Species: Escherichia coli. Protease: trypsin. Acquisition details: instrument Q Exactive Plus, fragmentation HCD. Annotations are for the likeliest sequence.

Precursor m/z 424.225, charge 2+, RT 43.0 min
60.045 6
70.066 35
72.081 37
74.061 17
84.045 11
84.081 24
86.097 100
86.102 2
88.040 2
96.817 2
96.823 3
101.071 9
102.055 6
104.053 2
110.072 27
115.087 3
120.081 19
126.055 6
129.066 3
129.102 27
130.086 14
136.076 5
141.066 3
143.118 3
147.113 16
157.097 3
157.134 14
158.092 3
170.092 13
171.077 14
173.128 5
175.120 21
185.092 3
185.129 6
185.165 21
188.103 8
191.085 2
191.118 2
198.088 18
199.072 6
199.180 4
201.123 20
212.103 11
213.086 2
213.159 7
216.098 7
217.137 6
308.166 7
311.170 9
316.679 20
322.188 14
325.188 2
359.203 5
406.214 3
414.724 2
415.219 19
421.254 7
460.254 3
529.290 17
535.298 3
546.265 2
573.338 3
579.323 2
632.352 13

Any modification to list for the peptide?
None.

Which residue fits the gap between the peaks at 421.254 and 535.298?
For a gap of 114.044, the match is asparagine (N), with residue mass 114.043.

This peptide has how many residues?
7 amino acid residues.

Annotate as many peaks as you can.
y1 +R: 175.120
y2 +F: 322.188
y3 +V: 421.254
y4 +N: 535.298
y5 +P: 632.352
y5++: 316.679
b2 +QS: 216.098
y1-NH3: 158.092
y5-NH3++: 308.166
b2-H2O: 198.088
b2-NH3: 199.072
a1: 101.071
a2: 188.103
prec-H2O++: 415.219
internal PNV: 311.170
S immonium: 60.045
P immonium: 70.066
V immonium: 72.081
Q-NH3 immonium: 84.045
F immonium: 120.081

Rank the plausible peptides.
1. QSPNVFR (0.99)

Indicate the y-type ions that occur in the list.
y1, y2, y3, y4 and y5.

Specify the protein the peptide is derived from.
Tryptophan synthase beta chain (trpB, Q8X7B6), residues 142 to 148.

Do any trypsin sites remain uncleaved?
No missed cleavages.

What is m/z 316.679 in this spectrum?
Identity of m/z 316.679: y5++ - the last 5 residues (PNVFR), charge 2+.